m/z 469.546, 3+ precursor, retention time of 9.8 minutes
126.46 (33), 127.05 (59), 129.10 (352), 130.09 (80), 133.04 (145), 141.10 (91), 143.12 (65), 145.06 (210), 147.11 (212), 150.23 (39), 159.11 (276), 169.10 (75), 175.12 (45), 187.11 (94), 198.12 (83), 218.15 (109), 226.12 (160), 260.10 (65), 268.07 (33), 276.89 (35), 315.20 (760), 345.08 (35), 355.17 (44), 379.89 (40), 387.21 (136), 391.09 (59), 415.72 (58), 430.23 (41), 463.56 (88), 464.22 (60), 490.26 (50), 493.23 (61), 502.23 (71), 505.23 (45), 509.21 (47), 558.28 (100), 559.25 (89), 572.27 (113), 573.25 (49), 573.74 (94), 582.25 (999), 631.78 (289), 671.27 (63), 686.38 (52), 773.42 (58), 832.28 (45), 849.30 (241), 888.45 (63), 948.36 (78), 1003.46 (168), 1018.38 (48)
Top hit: GSVC[Carbamidomethyl]S[Formyl]DSKQDPAK (fairly confident, 90%)
Modified residues: carbamidomethylation on C4 and formylation on S5
Calculated monoisotopic mass: 1405.6144 Da
Bonds covered: 10 of 12
Species: Caenorhabditis elegans
Order not fixed by the main ion series: G1-S2, S5-D6
Assigned peaks:
y10²⁺ 582.25
y3 315.20
y1-H2O 129.10
y11²⁺ 631.78
SV-CO internal 159.11
y1 147.11
b2 145.06
y9 1003.46
b3-H2O 226.12
Imm-C(cam) 133.04
y7²⁺ 387.21
y2 218.15
y5 558.28
y10-NH3²⁺ 573.74
SV internal 187.11
PA-CO internal 141.10
y1-NH3 130.09
PA internal 169.10
y9²⁺ 502.23
VC[Carbamidomethyl] internal 260.10
y9-H2O²⁺ 493.23
C[Carbamidomethyl]S[Formyl]D internal 391.09
b2-H2O 127.05
y7 773.42
y6 686.38
y4 430.23

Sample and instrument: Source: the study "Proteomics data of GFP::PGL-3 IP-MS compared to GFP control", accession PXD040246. organism=Caenorhabditis elegans. Sample conditions: material: embryos; treatment: heat stress (26 °C); extract: GFP-Trap immunoprecipitation. The digesting enzyme was trypsin. Acquisition: HCD on Orbitrap Exploris 480.